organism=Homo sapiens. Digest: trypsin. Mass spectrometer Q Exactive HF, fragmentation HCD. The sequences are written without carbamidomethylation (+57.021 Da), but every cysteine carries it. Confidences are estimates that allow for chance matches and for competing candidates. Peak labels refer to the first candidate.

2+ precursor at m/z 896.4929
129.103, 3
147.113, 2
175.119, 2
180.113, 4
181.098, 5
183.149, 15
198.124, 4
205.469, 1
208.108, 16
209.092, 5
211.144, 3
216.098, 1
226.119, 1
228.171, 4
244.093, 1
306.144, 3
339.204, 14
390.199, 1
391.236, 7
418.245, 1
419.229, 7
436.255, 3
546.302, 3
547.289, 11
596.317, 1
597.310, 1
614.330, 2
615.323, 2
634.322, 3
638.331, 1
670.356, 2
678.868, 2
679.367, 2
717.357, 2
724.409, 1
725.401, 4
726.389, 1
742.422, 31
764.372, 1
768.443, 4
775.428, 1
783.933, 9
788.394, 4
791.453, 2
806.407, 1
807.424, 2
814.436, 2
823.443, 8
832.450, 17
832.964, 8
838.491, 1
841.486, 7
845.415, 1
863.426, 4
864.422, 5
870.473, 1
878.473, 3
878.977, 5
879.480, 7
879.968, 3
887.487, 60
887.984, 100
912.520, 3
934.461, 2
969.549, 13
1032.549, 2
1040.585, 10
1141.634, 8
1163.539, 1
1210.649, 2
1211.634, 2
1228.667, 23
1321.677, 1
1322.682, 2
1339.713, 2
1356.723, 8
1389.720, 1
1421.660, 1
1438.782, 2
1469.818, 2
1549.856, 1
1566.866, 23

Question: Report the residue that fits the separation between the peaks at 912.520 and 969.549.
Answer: The step is 57.029; glycine (G) has residue mass 57.021 and matches it.

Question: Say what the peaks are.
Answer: 147.113 [y(1) +K], 390.199 [y(3) +NE], 546.302 [y(4) +R], 742.422 [y(6) +PV], 841.486 [y(7) +V], 912.520 [y(8) +A], 969.549 [y(9) +G], 1040.585 [y(10) +A], 1141.634 [y(11) +T], 1228.667 [y(12) +S], 1356.723 [y(13) +Q], 678.868 [y(13)++], 1469.818 [y(14) +I], 1566.866 [y(15) +P], 783.933 [y(15)++], 832.450 [y(16)++ +P], 226.119 [b(2) +QP], 436.255 [b(4) +PI], 823.443 [b(8)], 129.103 [y(1)-H2O], 724.409 [y(6)-H2O], 725.401 [y(6)-NH3], 1210.649 [y(12)-H2O], 1211.634 [y(12)-NH3], 1339.713 [y(13)-NH3], 670.356 [y(13)-NH3++], 1549.856 [y(15)-NH3], 775.428 [y(15)-NH3++], 208.108 [b(2)-H2O], 209.092 [b(2)-NH3], 306.144 [b(3)-NH3], 418.245 [b(4)-H2O], 419.229 [b(4)-NH3], 547.289 [b(5)-NH3], 634.322 [b(6)-NH3], 806.407 [b(8)-NH3], 863.426 [b(9)-NH3], 934.461 [b(10)-NH3], 1032.549 [b(11)-H2O], 814.436 [b(16)-H2O++], 198.124 [a(2)], 887.487 [precursor-H2O++], 887.984 [precursor-NH3++], 183.149 [internal PI-CO], 211.144 [internal PI], 216.098 [internal QS], 244.093 [internal NE], 339.204 [internal PIQ], 596.317 [internal PVRNE], 679.367 [y(13)++ isotope]

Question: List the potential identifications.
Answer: {"QPPIQSTAGAVPVRNEK": 0.99}

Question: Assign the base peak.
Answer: What appears at m/z 887.984 is precursor-NH3++, namely the whole peptide after loss of ammonia.